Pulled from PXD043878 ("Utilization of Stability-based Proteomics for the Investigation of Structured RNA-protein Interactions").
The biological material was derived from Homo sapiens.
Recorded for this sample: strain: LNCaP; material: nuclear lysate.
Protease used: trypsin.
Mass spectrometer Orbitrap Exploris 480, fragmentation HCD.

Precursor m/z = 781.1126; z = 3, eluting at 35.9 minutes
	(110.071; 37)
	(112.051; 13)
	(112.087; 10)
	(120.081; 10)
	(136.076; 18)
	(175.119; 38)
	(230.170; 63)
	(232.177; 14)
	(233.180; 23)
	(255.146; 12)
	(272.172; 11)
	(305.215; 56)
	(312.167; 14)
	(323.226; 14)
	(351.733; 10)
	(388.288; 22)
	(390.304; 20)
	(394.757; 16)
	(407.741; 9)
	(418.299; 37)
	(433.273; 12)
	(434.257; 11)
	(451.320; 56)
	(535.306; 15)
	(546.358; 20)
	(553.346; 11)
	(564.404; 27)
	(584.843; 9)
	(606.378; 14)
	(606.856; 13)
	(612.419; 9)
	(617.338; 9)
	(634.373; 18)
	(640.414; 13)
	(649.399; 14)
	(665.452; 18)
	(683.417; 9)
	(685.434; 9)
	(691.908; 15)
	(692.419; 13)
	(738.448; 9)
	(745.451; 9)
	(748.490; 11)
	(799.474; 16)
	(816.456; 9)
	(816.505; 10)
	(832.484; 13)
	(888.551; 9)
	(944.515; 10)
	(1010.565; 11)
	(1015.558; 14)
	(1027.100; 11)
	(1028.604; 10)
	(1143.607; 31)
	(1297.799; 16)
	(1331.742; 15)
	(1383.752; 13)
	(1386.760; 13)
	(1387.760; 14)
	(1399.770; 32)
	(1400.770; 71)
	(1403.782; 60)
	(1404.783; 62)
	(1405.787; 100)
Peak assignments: tag ion (305.215), y1 (451.320), y2 (564.404), b2 (546.358), y3 (665.452), b4-NH3 (799.474), b10²⁺ (691.908), b8²⁺ (606.856), b1 (433.273), y4-CH4SO (748.490), imm(R-NH3) (112.087), b3²⁺ (351.733), b4 (816.505), b3-NH3 (685.434)
Possible sequences:
1) (+304.21)-QLRNPPTTIGM(+15.99)M(+15.99)TLK(+304.21) - 99%
Modifications: a TMTpro tag on the N-terminus, oxidation on M11, oxidation on M12 and a TMTpro tag on K15
Monoisotopic mass: 2340.3155 Da
Precursor error: +0.2 ppm
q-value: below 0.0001
Protein match: Telomeric repeat-binding factor 2 (TERF2, Q15554)
Residues: 317-331
Organism: Homo sapiens
Neutral mass: 2340.316 Da